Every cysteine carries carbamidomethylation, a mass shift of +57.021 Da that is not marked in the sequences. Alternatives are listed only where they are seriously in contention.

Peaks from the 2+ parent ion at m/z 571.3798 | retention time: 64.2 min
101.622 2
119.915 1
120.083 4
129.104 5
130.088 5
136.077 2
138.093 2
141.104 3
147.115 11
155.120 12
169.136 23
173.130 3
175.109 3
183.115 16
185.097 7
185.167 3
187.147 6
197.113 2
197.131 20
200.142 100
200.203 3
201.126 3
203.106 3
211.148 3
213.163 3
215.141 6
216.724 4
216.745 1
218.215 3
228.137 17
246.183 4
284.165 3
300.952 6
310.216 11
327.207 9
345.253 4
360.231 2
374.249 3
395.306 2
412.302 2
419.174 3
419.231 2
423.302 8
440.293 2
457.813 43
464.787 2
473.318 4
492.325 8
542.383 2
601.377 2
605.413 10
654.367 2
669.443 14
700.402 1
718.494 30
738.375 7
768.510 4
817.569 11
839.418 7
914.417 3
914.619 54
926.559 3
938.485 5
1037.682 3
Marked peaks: 200.142 a2, 914.619 y8, 457.813 y8²⁺, 718.494 y6, 169.136 int PV-CO, 197.131 int PV, 228.137 b2, 669.443 int PVLLFV, 817.569 y7, 310.216 int LPV, 147.115 y1, 605.413 y5, 492.325 y4, 423.302 int LPVL, 129.104 y1-H2O, 130.088 y1-NH3, 473.318 int VLLF, 120.083 F immonium, 246.183 y2, 345.253 y3, 213.163 int VL, 211.148 int LP, 185.167 int VL-CO, 374.249 int LLF, 360.231 int LFV
Match: NLPVLLFVVK
How sure: very strong, 99%
Lower-ranked matches: -
Elemental formula: C57H96N12O12
Monoisotopic mass: 1140.7271 Da
Precursor error: +15.7 ppm
Bonds covered: 8 of 9
Order taken from the database: N1-L2

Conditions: Conditions of this sample: material: bacterial cells; medium: meat simulation medium; time: exponential growth phase. Cleaved with trypsin. Fragmentation was carried out by HCD, with Q Exactive HF-X as the instrument.